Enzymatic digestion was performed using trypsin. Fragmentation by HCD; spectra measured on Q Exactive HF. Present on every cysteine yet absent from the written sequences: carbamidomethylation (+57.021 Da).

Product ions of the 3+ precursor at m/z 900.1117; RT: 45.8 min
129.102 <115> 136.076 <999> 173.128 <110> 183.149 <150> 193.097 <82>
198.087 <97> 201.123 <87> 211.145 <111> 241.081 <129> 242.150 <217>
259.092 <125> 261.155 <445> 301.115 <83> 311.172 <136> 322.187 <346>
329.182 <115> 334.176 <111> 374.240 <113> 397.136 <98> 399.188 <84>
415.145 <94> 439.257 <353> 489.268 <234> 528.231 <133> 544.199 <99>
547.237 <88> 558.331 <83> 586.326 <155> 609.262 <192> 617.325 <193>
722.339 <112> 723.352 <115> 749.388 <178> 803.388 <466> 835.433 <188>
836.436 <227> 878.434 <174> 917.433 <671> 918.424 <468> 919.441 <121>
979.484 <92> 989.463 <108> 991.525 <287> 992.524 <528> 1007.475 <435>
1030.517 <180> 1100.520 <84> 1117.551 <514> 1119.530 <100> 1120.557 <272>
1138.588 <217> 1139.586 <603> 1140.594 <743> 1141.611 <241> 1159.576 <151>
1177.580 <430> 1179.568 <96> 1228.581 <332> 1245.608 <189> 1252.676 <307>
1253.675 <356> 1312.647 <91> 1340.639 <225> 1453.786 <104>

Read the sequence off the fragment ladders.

The precursor has m/z 900.1117 and charge 3+, which gives a neutral mass of 2697.313 Da.

Series: y; read from: C-terminus; start: water plus a proton (19.018):
y2 261.155: +242.137 = possibly E + L/I, or K + N (order not shown)
y3 374.240: +113.085 = L/I
y4 489.268: +115.028 = D
y5 617.325: +128.057 = Q
y 803.388: +186.063 = possibly W, or A + D, or E + G (order not shown)
y 917.433: +114.045 = N
y 1030.517: +113.084 = L/I
y 1117.551: +87.034 = S
y 1245.608: +128.057 = Q
From the last y ion to the intact peptide (MH+): 1452.71 = an unassigned stretch

b series (read from the N-terminus; start 1.007, a proton):
b2 211.145: +210.138 = possibly L/I + P (order not shown)
b4 439.257: +228.112 = possibly D + L/I, or E + V, or M + P (order not shown)
b5 586.326: +147.069 = F
b6 749.388: +163.062 = Y
b7 878.434: +129.046 = E
b8 1007.475: +129.041 = E
b9 1120.557: +113.082 = L/I
b10 1177.580: +57.023 = G
b11 1340.639: +163.059 = Y

Across the two ladders, b 1340.639 to the complement of y 1245.608: 113.08 = L/I

Result: {210.138}{228.112}FYEELGYLQSLN{186.063}QDL{242.137}, incomplete where a mass is shown. Mass does not tell L from I, so L stands for either.

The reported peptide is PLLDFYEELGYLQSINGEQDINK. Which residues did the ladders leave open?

PL weighs 210.137, for the gap of 210.138.
LD weighs 228.111, for the gap of 228.112.
GE weighs 186.064, for the gap of 186.063.
NK weighs 242.138, for the gap of 242.137.
Peptide mass: 2697.317 Da (calculated).

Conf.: high
Peak assignments: 129.102 (y1-H2O), 136.076 (immonium Y), 173.128 (int SI-CO), 183.149 (a2), 201.123 (int SI), 211.145 (b2), 241.081 (int EE-H2O), 242.150 (int LQ), 259.092 (int EE), 261.155 (y2), 301.115 (int NGE), 311.172 (int LQS-H2O), 329.182 (int LQS), 334.176 (int LGY), 374.240 (y3), 439.257 (b4), 489.268 (y4), 558.331 (a5), 586.326 (b5), 617.325 (y5), 749.388 (b6), 803.388 (y7), 878.434 (b7), 917.433 (y8), 979.484 (a8), 989.463 (b8-H2O), 1007.475 (b8), 1030.517 (y9), 1100.520 (y10-NH3), 1117.551 (y10), 1120.557 (b9), 1159.576 (b10-H2O), 1177.580 (b10), 1228.581 (y11-NH3), 1245.608 (y11), 1312.647 (a11), 1340.639 (b11)